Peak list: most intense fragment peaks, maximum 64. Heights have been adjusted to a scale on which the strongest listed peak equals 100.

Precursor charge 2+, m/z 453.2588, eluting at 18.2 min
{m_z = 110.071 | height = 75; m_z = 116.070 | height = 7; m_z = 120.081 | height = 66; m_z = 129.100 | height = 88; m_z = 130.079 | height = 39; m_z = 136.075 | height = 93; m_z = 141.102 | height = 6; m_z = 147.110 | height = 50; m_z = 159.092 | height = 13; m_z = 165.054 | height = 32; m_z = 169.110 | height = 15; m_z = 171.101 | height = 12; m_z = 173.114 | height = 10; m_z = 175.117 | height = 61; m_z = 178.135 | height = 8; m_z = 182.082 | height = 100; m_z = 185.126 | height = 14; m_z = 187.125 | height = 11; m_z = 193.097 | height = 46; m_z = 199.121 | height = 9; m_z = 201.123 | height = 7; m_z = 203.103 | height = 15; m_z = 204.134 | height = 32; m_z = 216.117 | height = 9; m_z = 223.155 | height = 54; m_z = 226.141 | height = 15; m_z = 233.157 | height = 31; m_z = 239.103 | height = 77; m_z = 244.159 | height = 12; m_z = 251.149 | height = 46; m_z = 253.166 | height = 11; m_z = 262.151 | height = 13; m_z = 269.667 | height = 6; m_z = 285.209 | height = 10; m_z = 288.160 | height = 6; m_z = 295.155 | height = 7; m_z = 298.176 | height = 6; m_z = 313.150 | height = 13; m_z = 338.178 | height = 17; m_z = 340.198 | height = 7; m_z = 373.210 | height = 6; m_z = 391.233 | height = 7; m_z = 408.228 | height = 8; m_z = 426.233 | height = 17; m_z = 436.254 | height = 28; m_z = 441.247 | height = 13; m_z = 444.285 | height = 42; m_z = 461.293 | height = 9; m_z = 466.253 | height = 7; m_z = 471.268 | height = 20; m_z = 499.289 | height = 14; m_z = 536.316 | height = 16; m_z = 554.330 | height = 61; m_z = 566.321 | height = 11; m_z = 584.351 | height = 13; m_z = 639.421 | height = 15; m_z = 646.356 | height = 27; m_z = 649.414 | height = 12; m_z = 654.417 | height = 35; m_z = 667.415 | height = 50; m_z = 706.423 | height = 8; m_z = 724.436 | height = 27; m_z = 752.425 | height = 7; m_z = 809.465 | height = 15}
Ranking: {"KPNTLIGY": "secure, 98%"}
Modifications: none; Theoretical neutral mass: 904.5018 Da; Error: +1.4 ppm; Explained intensity: 31%; Backbone bonds with an ion: 5 of 7
Peak labels:
182.08  y1
239.10  y2
566.32  y5
340.20  b3
441.25  b4
554.33  b5
667.42  b6
724.44  b7
536.32  b5-18
706.42  b7-18
639.42  a6
313.15  PNT internal
426.23  PNTL internal
136.08  Y immonium

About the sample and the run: The proteins had been digested by trypsin.